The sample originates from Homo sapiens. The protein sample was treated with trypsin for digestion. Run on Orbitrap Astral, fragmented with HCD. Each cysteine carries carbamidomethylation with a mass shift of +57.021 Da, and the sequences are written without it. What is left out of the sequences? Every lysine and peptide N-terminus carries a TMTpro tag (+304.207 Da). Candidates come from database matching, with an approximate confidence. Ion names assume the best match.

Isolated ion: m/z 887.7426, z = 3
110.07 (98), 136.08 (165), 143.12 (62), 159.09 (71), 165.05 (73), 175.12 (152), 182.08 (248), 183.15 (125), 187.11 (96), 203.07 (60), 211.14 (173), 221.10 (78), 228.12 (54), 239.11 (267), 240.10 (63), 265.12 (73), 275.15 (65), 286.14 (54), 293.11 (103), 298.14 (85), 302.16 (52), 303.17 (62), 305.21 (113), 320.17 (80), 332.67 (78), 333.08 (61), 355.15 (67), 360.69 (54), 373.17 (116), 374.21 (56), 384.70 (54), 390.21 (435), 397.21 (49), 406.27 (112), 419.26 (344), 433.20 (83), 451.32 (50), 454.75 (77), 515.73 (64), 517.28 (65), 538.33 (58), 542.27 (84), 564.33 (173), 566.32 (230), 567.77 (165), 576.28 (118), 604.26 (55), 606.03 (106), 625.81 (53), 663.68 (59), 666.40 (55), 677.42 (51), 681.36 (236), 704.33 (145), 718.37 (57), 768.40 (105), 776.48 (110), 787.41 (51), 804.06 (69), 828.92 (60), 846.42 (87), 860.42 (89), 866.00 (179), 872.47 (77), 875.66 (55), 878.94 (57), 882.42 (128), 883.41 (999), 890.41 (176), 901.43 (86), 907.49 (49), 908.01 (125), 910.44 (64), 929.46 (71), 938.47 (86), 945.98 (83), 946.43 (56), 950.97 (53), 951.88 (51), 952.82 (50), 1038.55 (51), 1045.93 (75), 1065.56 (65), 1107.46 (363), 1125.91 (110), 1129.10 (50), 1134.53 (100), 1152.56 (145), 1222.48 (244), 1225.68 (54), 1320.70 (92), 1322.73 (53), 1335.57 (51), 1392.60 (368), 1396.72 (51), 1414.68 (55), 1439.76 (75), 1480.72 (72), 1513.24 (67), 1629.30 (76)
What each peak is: 175.12 (y1), 390.21 (y3), 576.28 (y5), 704.33 (y6), 890.41 (y7), 1107.46 (y9), 1222.48 (y10), 1335.57 (y11), 1392.60 (y12), 419.26 (b1), 566.32 (b2), 681.36 (b3), 768.40 (b4), 883.41 (b5), 1439.76 (b11), 1152.56 (b8-H2O), 538.33 (a2), 286.14 (GID internal), 333.08 (DGC internal), 159.09 (immonium W), 305.21 (cleaved tag)
Leading candidate: NFDSDISSVGIDGCWQADSQR [99%]
Mods: only the fixed ones
Molecular formula: C105[13C]7H170N30[15N]2O41S
Calculated mass: 2660.2097 Da
Precursor mass error: -1.4 ppm
Matched intensity: 41%
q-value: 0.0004
Order not fixed by the main ion series: I6-V9, G13-C14, A17-D18, S19-Q20